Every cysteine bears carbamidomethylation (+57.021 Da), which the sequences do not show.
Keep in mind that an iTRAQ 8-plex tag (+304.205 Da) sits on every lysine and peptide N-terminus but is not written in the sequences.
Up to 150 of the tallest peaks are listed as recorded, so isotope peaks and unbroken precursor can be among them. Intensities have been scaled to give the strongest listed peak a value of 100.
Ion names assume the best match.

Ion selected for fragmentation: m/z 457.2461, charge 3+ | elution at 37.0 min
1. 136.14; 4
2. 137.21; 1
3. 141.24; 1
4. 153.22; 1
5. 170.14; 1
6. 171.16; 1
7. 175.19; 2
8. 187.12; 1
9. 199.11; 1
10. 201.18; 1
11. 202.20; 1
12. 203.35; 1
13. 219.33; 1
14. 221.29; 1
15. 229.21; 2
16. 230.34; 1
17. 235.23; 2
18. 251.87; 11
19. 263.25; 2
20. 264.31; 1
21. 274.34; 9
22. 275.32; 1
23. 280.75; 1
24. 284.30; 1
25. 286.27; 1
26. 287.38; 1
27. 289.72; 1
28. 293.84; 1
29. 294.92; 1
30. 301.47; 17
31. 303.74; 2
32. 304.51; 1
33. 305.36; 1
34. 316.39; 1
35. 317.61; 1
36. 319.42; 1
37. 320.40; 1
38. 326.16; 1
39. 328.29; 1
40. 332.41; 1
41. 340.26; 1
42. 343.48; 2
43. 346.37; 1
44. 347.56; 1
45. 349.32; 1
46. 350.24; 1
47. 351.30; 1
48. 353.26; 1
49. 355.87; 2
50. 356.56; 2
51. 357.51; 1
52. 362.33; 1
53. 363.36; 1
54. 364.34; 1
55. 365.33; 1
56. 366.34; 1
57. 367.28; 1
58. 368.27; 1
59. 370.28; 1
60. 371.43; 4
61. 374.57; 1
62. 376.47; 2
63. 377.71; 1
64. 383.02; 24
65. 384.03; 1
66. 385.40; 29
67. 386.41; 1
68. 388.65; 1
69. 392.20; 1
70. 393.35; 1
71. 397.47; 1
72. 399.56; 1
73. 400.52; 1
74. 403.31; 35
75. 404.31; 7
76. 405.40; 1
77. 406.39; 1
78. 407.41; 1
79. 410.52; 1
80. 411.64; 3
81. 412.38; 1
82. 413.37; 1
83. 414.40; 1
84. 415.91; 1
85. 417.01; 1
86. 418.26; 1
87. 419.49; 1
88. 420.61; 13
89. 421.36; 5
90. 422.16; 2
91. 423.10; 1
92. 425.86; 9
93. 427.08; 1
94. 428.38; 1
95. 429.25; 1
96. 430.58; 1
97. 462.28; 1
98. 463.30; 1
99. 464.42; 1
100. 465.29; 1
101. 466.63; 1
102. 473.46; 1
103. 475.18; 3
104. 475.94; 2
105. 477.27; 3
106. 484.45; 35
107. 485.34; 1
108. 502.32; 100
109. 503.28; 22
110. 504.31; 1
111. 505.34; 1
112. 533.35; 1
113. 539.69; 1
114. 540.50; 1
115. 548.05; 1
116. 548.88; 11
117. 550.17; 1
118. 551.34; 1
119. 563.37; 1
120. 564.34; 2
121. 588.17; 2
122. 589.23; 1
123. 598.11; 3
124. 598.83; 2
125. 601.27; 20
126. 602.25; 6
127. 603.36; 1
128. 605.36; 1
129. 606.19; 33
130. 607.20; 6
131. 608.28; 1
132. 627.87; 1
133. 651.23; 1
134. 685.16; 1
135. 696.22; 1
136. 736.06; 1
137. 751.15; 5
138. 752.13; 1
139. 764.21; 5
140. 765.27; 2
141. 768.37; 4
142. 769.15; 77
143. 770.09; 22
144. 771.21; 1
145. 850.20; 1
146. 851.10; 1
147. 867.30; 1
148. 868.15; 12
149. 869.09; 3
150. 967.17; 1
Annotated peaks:
y4 502.32
b4 769.15
b6²⁺ 484.45
y3 403.31
b3 606.19
b4²⁺ 385.40
y6²⁺ 383.02
b4 isotope 770.09
y4 isotope 503.28
y5 601.27
y5²⁺ 301.47
b5 868.15
b7²⁺ 548.88
y4²⁺ 251.87
b5-H2O²⁺ 425.86
y2 274.34
y3 isotope 404.31
b3 isotope 607.20
y5 isotope 602.25
y6 764.21
imm Y 136.14
b5 isotope 869.09
b6-H2O²⁺ 475.18
b2 477.27
y6 isotope 765.27
b3-H2O 588.17
b3-H2O isotope 589.23
Rank 1: DGEYVVEVR
Reliability: very high
Elemental formula: C53[13C]7H96N15[15N]O20
Monoisotopic mass: 1368.7192 Da
Mass error: -2.0 ppm
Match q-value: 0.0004
Protein match: Contactin-1 (Cntn1, Q63198)
Protein positions: 971-979
Observed mass: 1368.716 Da

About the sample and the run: This sample is of Rattus rattus origin. Cleaved with trypsin. Setup: LTQ Orbitrap Velos, CID. Fragments were measured at unit resolution, so match them within 0.5 m/z.